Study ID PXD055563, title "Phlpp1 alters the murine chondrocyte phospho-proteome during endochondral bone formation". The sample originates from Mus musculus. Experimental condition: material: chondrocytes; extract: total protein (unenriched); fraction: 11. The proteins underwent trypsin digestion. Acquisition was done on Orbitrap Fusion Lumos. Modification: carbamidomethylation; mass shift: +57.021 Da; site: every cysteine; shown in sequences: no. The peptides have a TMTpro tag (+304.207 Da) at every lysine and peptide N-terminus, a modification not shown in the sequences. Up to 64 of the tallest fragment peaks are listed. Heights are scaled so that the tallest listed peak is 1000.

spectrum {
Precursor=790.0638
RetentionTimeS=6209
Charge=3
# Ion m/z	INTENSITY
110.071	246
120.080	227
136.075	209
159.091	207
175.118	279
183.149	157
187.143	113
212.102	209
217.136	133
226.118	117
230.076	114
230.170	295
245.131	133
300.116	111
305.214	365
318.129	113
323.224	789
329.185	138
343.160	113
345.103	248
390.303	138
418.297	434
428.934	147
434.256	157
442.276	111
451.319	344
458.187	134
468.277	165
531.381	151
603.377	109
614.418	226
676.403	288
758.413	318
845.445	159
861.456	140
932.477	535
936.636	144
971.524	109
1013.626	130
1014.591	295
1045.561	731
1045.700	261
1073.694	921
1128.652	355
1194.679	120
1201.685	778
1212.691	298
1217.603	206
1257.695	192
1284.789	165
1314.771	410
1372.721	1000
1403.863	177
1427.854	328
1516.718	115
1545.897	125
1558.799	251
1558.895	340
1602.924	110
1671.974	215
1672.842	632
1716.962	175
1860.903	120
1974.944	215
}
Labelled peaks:
434.256  b1
1013.626  b3
1128.652  b4
1257.695  b5
1372.721  b6
1558.799  b7
1672.842  b8
1860.903  b10
1974.944  b11
120.080  F immonium
136.075  Y immonium
159.091  W immonium
305.214  whole tag
Candidate: EFKDEDWNMGNIVY 99%
Monoisotopic mass: 2367.1702 Da
Intensity explained: 24%
Cleavages seen: 9 of 13
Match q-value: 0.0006
Peptide ends: one end was not made by the enzyme